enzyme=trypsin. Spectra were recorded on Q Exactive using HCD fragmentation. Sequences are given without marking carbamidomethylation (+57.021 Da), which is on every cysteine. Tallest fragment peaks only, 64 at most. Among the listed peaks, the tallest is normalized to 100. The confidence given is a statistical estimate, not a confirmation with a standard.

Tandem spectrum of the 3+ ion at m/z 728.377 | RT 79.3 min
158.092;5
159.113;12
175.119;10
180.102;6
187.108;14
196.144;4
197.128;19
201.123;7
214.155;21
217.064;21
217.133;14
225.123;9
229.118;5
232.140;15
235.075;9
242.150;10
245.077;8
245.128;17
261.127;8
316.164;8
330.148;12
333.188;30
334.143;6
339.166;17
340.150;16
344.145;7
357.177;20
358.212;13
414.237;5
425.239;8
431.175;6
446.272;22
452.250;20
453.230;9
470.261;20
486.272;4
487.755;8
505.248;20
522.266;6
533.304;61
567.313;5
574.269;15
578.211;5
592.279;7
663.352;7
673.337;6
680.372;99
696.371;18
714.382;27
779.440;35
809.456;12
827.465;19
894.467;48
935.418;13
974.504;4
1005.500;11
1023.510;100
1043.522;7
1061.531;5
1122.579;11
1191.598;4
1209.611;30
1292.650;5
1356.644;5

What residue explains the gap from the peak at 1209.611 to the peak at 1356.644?
gap=147.033; residue=methionine (M) with oxidation; residue mass=147.035

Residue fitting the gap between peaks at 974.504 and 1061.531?
Delta = 87.027; match: serine (S) (residue mass 87.032).

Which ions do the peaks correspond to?
175.119 y(1); 232.140 y(2); 333.188 y(3); 446.272 y(4); 533.304 y(5); 680.372 y(6); 779.440 y(7); 894.467 y(8); 1023.510 y(9); 1122.579 y(10); 1209.611 y(11); 1356.644 y(12); 242.150 b(2); 357.177 b(3); 470.261 b(4); 567.313 b(5); 714.382 b(6); 827.465 b(7); 974.504 b(8); 1061.531 b(9); 158.092 y(1)-NH3; 316.164 y(3)-NH3; 663.352 y(6)-NH3; 1005.500 y(9)-H2O; 1191.598 y(11)-H2O; 1292.650 y(12)-CH4SO; 225.123 b(2)-NH3; 339.166 b(3)-H2O; 340.150 b(3)-NH3; 452.250 b(4)-H2O; 453.230 b(4)-NH3; 696.371 b(6)-H2O; 809.456 b(7)-H2O; 1043.522 b(9)-H2O; 214.155 a(2); 159.113 internal SV-CO; 187.108 internal SV; 201.123 internal SI; 217.064 internal M(+15.99)S-H2O; 217.133 internal PF-CO; 229.118 internal ID; 235.075 internal M(+15.99)S; 245.077 internal ED; 245.128 internal PF; 261.127 internal LM(+15.99); 334.143 internal M(+15.99)SV; 344.145 internal VED; 358.212 internal LPF; 431.175 internal SVED; 505.248 internal PFLM(+15.99); 592.279 internal PFLM(+15.99)S

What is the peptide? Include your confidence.
1) QIDLPFLM(+15.99)SVEDVFSITGR | near certain, 99%

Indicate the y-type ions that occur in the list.
y1, y2, y3, y4, y5, y6, y7, y8, y9, y10, y11 and y12.

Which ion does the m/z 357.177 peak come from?
The m/z 357.177 peak is b(3), meaning the first 3 residues (QID), charge 1+.

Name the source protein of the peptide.
Elongation factor Tu (tuf, L7VVM9, Thermoclostridium stercorarium), residues 213 to 231.